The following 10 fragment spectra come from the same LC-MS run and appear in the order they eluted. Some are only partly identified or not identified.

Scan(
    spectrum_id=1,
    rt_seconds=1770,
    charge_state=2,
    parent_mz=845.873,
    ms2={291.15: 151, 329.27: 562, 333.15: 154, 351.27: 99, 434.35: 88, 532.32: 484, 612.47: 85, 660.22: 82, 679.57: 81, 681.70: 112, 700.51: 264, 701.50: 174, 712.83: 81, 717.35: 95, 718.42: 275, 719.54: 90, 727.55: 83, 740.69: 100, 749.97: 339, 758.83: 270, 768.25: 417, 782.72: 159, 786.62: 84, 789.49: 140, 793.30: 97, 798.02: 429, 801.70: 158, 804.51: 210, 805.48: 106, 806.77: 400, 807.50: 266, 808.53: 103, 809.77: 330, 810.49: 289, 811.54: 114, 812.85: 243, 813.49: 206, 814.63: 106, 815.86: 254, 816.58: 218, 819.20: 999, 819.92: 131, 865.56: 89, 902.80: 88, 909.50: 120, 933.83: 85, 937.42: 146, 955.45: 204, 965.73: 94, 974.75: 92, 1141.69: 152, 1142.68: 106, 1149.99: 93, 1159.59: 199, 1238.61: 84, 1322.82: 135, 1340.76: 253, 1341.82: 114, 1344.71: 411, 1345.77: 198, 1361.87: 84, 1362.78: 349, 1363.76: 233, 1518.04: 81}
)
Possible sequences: {"IFRDGEESGAYDGPR and a sodium ion in place of a proton (+21.982 Da), position not fixed by the fragments": 0.35}
Peak assignments:
mz,ion
329.27,y3
532.32,b4
1344.71,b12-18
1362.78,b12
718.42,b6
700.51,b6-18 or y6
1363.76,b12 isotope
955.45,y9-18
1159.59,y11
1345.77,b12-18 isotope
789.49,y14^2+
719.54,b6 isotope

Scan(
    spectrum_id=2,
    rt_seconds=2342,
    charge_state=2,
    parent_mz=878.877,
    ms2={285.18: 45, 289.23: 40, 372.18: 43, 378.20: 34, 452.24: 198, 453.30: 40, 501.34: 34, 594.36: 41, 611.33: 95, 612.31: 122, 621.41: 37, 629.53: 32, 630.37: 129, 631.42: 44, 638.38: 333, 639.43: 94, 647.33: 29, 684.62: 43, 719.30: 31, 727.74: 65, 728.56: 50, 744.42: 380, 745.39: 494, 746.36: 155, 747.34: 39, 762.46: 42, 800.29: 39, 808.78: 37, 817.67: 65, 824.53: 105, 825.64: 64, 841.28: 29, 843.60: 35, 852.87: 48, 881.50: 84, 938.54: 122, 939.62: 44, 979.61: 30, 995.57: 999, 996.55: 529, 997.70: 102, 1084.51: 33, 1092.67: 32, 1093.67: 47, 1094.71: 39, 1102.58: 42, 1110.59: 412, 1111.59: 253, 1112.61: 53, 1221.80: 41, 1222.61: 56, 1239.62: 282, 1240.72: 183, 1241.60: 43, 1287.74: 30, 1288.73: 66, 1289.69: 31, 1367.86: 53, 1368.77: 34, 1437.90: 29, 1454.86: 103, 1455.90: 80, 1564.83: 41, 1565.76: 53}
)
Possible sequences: {"QC(+71.04)SKEDGGGWWYNR": 0.75}
Peak assignments:
mz,ion
995.57,y8
996.55,y8 isotope
745.39,b6-17
1110.59,y9
744.42,b6-18
638.38,y4
1239.62,y10
1111.59,y9 isotope
452.24,y3
1240.72,y10 isotope
746.36,b6-17 isotope
630.37,b5-17
938.54,y7
824.53,y5
1454.86,y12
611.33,y10-18^2+
639.43,y4 isotope
881.50,y6
1455.90,y12 isotope
1288.73,b11-17
825.64,y5 isotope
1222.61,y10-17
1565.76,b13-17
1367.86,y11
285.18,b2-18
631.42,b5-17 isotope
939.62,y7 isotope
372.18,b3-18
684.62,y11^2+
1102.58,b10-17
762.46,b6
1564.83,b13-18
453.30,y3 isotope
289.23,y2
621.41,y4-17
501.34,b4-17
1368.77,y11 isotope
1092.67,y9-18
1289.69,b11-17 isotope
1287.74,b11-18
647.33,b5

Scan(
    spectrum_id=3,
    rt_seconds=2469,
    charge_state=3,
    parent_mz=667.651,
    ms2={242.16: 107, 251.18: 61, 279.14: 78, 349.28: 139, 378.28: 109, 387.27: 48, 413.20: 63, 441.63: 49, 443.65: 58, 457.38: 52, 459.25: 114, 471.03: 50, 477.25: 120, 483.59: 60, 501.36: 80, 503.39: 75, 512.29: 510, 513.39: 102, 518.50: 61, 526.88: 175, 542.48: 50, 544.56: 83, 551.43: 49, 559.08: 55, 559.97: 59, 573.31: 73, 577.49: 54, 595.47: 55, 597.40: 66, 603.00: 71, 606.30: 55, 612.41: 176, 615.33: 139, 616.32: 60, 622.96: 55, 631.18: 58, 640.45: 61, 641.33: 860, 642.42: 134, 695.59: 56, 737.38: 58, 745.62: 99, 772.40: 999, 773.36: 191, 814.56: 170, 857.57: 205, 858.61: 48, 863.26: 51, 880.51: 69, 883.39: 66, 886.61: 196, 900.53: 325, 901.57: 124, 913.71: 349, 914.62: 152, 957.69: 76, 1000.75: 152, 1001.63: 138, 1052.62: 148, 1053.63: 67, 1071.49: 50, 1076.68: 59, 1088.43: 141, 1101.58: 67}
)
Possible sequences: {"IQKLESDVSTQMEYC(+71.04)R": 0.75}
Peak assignments:
mz,ion
772.40,y5
641.33,y4
512.29,y3
913.71,b8
900.53,y6
773.36,y5 isotope
612.41,b5
814.56,b7
1000.75,b9
914.62,b8 isotope
1088.43,y8
349.28,y2
615.33,b11^2+
642.42,y4 isotope
901.57,y6 isotope
242.16,b2
513.39,y3 isotope
745.62,b13^2+
880.51,y14^2+
1101.58,b10
883.39,y6-17
483.59,b4
695.59,y11^2+
595.47,b5-17
457.38,b8^2+
551.43,b10^2+

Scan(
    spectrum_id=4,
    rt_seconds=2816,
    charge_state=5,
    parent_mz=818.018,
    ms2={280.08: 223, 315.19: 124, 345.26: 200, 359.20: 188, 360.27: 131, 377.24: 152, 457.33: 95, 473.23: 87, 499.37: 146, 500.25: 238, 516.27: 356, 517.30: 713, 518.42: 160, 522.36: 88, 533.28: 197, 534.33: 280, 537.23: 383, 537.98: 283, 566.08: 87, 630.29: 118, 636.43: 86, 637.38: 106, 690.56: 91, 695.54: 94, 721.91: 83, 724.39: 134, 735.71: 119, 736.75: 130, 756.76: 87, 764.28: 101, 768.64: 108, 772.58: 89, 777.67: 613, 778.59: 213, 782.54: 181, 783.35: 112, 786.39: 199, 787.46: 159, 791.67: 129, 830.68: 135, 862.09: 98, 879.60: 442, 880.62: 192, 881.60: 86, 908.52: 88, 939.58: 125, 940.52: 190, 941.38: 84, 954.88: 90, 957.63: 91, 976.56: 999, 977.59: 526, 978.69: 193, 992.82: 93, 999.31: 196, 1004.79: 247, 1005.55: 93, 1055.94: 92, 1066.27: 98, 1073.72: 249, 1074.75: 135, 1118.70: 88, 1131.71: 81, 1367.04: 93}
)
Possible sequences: {"AAHPLSIEPIGVRVDKNNEGTYYSPTGSGPPPSGSHVAPK with an M+2 precursor": 0.85}
Peak assignments:
mz,ion
976.56,y10
977.59,y10 isotope
879.60,y9
537.23,y11^2+
1073.72,y11
880.62,y9 isotope
782.54,y8
377.24,b4
1074.75,y11 isotope
315.19,y3
783.35,y8 isotope
862.09,y18^2+
695.54,y7
690.56,b7
566.08,y12^2+

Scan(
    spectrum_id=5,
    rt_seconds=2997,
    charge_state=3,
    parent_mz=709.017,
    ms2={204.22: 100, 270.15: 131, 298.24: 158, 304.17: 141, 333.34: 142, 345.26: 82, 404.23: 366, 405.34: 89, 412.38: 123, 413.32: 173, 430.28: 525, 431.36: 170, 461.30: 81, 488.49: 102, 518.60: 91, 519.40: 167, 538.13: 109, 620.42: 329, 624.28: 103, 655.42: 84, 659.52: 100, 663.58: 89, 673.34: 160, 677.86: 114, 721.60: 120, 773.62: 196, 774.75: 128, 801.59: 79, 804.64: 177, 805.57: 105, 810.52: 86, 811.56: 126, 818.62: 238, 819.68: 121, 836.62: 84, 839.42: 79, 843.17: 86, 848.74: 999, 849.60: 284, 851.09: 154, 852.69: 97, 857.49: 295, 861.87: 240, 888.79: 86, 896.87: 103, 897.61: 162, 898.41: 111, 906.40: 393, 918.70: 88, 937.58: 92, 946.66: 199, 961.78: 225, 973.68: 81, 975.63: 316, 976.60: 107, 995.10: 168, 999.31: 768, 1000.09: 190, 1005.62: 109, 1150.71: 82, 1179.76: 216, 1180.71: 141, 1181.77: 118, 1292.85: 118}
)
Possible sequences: {"KWDPYKQGFGNIATN(+0.98)AEGK": 0.98}
Peak assignments:
mz,ion
848.74,y16^2+
999.31,y18^2+
430.28,b3
906.40,y17^2+
404.23,y4
620.42,y6
975.63,y10
861.87,b15^2+
818.62,b6
961.78,b17^2+
1179.76,y12
946.66,b7
804.64,y8
413.32,b3-17
431.36,b3 isotope
519.40,y5
673.34,b5-17 or y7-18
298.24,b2-17
333.34,y3
1180.71,y12 isotope
412.38,b3-18
819.68,b6 isotope
976.60,y10 isotope
805.57,y8 isotope
488.49,y10^2+
204.22,y2
852.69,b15-18^2+
405.34,y4 isotope
918.70,y9 or a7
1150.71,b9
801.59,b6-17
839.42,y16-18^2+

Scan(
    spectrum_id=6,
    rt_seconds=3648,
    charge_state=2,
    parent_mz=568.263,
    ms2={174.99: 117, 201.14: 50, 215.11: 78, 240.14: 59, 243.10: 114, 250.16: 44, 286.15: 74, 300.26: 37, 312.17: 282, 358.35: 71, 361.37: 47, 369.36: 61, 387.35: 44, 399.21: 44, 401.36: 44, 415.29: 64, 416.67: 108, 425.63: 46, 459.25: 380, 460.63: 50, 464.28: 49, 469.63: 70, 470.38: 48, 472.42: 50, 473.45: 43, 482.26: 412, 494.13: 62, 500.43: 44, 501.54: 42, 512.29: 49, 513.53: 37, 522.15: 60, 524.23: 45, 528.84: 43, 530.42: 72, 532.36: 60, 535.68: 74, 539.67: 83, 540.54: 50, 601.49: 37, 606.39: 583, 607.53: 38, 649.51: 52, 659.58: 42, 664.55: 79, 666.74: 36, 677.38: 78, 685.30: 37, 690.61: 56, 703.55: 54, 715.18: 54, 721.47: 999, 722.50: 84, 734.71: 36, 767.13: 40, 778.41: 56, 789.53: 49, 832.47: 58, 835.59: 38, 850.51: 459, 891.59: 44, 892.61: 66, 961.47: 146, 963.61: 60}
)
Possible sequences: {"GN(+0.98)LEDFFHR": 0.99}
Peak assignments:
mz,ion
721.47,y5
606.39,y4
850.51,y6
482.26,y7^2+
459.25,y3
312.17,y2
961.47,b8
174.99,y1
416.67,y6-18^2+
722.50,y5 isotope
539.67,y8^2+
677.38,b6
286.15,b3
530.42,b5
415.29,b4
963.61,y7
832.47,y6-18
512.29,b5-18
607.53,y4 isotope

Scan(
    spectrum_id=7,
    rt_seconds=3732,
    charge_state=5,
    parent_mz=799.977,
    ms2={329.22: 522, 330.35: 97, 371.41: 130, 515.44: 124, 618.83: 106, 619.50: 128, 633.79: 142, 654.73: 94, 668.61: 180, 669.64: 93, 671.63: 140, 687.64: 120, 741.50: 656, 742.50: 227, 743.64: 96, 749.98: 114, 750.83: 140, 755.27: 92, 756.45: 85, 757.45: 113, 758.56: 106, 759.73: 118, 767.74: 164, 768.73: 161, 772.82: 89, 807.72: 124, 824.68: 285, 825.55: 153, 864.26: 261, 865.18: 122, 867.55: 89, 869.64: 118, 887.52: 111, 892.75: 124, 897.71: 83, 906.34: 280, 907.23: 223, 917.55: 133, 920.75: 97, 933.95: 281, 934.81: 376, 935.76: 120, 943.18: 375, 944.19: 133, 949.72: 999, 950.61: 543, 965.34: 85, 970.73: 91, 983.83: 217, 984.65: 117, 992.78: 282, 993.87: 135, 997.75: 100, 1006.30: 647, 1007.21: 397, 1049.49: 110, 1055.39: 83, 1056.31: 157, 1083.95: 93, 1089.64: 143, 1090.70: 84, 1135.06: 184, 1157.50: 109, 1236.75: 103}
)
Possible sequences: {"YGYQTQTKHEVYDIGTVLSYNC(+57.02)HFGYKPEADGPR with an M+2 precursor": 0.55, "YGYQTQTKHEVYDIGTVLSYN(+0.98)C(+57.02)HFGYKPEADGPR with an M+1 precursor": 0.35}
Peak assignments, taking the likeliest candidate:
mz,ion
949.72,y16^2+
741.50,y7
1006.30,y17^2+
329.22,y3
943.18,b16^2+
992.78,b17^2+
864.26,b14^2+
742.50,y7 isotope
668.61,b11^2+
1089.64,y10
371.41,y7^2+ or b6^2+
515.44,y5
892.75,b15^2+
807.72,b13^2+
687.64,y12^2+
869.64,y8
749.98,b12^2+
1049.49,b18^2+
618.83,b10^2+ or y11^2+
1236.75,y11 or b10
970.73,b8
1090.70,y10 isotope

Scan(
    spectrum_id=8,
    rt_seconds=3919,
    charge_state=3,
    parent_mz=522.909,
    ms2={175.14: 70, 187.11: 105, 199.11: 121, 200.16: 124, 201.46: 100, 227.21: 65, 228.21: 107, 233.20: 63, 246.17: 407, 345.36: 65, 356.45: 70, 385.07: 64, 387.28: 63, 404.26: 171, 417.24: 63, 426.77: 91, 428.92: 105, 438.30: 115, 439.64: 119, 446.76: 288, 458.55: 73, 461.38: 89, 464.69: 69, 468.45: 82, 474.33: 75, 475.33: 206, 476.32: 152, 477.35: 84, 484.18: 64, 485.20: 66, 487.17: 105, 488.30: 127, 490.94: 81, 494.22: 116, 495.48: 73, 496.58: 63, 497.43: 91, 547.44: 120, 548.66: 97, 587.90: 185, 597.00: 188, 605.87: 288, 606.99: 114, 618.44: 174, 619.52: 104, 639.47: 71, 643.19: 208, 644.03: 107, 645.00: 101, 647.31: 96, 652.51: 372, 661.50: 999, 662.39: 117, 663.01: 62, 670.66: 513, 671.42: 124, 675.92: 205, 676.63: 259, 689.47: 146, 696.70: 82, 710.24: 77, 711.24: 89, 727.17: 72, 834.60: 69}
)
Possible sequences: {"NLEPEWAAAATEVK with a calcium ion in place of two protons (+37.947 Da) (unlocalised)": 0.90}
Peak assignments:
mz,ion
661.50,b12^2+
670.66,y12^2+
246.17,y2
652.51,b12-18^2+
605.87,y11^2+
475.33,b8^2+
597.00,b11^2+ or y11-18^2+
587.90,b11-18^2+
618.44,y6
476.32,y4
689.47,y7
200.16,a2
547.44,y5
228.21,b2
727.17,y13^2+
345.36,y7^2+

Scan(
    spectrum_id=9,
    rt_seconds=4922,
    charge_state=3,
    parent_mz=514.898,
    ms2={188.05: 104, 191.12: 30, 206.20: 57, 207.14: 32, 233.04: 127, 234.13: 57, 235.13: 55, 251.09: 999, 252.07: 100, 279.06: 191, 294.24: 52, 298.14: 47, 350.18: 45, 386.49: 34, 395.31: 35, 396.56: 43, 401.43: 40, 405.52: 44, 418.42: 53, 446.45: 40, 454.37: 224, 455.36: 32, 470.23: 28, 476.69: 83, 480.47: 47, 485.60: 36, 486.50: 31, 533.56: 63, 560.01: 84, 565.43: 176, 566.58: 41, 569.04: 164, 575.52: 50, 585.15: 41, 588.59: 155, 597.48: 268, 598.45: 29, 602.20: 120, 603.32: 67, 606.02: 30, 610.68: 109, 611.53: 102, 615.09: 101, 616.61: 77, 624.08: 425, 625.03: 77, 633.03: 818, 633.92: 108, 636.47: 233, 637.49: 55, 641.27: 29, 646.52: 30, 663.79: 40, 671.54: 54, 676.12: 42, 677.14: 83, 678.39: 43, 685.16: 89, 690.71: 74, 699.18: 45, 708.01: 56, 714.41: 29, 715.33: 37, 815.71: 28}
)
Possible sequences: {"DYAGVFTDAGLTFK + a calcium ion in place of two protons (+37.947 Da) (site open)": 0.90}
Peak assignments:
mz,ion
251.09,a2
633.03,y12^2+
624.08,y12-18^2+
597.48,y11^2+
636.47,y6
454.37,b8^2+
279.06,b2
565.43,y5
569.04,y10^2+
588.59,y11-18^2+
560.01,y10-18^2+
637.49,y6 isotope
294.24,y2
350.18,b3
566.58,y5 isotope
714.41,y13^2+

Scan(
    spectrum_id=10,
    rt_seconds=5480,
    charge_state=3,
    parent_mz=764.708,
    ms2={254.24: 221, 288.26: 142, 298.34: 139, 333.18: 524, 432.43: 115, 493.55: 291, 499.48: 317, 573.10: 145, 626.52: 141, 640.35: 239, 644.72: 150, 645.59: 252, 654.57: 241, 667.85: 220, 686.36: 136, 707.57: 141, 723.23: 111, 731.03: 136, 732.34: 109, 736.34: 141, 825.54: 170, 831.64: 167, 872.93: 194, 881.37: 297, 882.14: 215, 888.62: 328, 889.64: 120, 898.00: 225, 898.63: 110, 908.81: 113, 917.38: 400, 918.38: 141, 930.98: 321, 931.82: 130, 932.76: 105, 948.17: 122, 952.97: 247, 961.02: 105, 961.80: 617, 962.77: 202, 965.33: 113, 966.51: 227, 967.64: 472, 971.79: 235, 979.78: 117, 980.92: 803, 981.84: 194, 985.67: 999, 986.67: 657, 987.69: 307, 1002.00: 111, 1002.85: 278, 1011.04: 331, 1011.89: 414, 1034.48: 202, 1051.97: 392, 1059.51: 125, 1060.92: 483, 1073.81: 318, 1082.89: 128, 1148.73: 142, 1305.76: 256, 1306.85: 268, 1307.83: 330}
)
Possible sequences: {"ATVVC(+57.02)LISDFYPGSVNVVWK and a potassium ion in place of a proton (+37.956 Da), position not fixed by the fragments": 0.90}
Peak assignments:
mz,ion
985.67,y9
980.92,b18^2+
986.67,y9 isotope
961.80,y16^2+
333.18,y2
1060.92,y18^2+
1011.04,y17^2+
1307.83,b11
888.62,y8
930.98,b17^2+
1073.81,b19^2+
499.48,b9^2+
881.37,b16^2+ or y15^2+
493.55,y9^2+
645.59,y5 or b11-18^2+
654.57,b11^2+
971.79,b18-18^2+
254.24,b3-18
831.64,y7
573.10,b10^2+
1148.73,y10
626.52,b6-18
889.64,y8 isotope
432.43,y3

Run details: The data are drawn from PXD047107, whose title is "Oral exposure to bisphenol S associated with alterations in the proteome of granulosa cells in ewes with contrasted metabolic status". Sample origin: Ovis aries. The study examines how chronic oral bisphenol S exposure (0 or 50 µg/kg/day) affects the granulosa cell proteome of ewes on restricted or well-fed diets, in a 2x2 design with 4 pooled biological replicates per group. Cleaved with trypsin. Data acquired on LTQ Orbitrap Velos. Fragments were measured at unit resolution, so match them within 0.5 m/z.